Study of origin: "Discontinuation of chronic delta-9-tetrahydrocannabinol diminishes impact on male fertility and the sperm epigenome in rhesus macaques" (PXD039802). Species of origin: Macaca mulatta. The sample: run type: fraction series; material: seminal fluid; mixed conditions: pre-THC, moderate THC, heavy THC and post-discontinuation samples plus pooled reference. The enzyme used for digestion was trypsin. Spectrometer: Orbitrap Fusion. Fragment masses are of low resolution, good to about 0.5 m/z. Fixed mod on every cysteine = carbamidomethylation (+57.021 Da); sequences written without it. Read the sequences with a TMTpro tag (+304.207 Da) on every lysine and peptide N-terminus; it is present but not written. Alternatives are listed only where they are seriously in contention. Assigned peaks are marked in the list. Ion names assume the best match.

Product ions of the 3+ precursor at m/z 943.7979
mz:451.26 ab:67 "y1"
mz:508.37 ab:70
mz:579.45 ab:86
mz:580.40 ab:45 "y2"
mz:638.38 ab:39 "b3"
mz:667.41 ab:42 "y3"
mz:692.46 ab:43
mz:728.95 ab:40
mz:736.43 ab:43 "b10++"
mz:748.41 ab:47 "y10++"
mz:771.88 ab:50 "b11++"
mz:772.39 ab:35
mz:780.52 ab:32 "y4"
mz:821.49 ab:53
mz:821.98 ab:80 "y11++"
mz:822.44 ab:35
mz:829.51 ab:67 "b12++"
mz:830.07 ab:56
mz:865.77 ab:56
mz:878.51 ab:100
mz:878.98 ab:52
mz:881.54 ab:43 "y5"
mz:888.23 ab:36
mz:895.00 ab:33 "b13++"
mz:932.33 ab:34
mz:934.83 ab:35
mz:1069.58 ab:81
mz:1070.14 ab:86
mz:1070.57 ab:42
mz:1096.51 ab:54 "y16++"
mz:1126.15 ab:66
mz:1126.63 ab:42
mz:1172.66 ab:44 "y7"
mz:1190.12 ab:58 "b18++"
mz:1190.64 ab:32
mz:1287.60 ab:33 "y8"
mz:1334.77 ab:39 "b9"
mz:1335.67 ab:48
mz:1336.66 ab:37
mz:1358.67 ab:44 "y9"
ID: AFN[+0.9840]AETFTFHADMCTLSEK (0.95)
Modifications: deamidation on N3 | Chemical formula: C113[13C]14H191N25[15N]4O39S2 | Error: +2.6 ppm | Cleavages seen: 12 of 18 | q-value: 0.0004 | Observed mass: 2828.372 Da | Order not fixed by the main ion series: A1-N3, A4-T8